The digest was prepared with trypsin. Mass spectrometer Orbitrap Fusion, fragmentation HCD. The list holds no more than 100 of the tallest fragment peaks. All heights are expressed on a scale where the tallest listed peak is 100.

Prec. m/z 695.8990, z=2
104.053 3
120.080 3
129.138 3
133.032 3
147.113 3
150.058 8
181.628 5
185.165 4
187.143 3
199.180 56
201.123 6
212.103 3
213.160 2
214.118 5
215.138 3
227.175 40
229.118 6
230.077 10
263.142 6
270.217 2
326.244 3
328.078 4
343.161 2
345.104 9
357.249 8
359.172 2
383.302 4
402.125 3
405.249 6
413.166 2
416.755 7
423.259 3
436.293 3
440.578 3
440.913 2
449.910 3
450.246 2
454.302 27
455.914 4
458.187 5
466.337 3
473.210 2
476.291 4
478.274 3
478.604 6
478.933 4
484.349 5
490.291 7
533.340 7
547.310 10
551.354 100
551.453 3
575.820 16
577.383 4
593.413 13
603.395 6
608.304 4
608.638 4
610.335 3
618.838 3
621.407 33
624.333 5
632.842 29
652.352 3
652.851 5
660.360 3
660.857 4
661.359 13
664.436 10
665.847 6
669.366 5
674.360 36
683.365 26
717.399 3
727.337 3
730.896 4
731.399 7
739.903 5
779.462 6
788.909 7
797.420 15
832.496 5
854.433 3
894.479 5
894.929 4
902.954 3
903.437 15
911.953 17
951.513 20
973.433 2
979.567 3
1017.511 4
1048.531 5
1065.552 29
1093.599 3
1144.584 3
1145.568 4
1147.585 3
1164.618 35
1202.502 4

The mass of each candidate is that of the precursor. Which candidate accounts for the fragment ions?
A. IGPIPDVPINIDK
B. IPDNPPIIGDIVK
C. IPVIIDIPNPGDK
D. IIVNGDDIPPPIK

D

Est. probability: 99%
Fragment ions: 147.113: y1; 357.249: y3; 454.302: y4; 551.354: y5; 664.436: y6; 779.462: y7; 894.479: y8; 951.513: y9; 1065.552: y10; 1164.618: y11; 227.175: b2; 326.244: b3; 436.293: y4-H2O; 1048.531: y10-NH3; 1147.585: y11-NH3; 423.259: b4-NH3; 1017.511: b10-NH3; 199.180: a2; 185.165: int. IV-CO; 201.123: int. DI-CO; 213.160: int. IV; 214.118: int. VN; 229.118: int. DI; 402.125: int. NGDD; 405.249: int. IPPP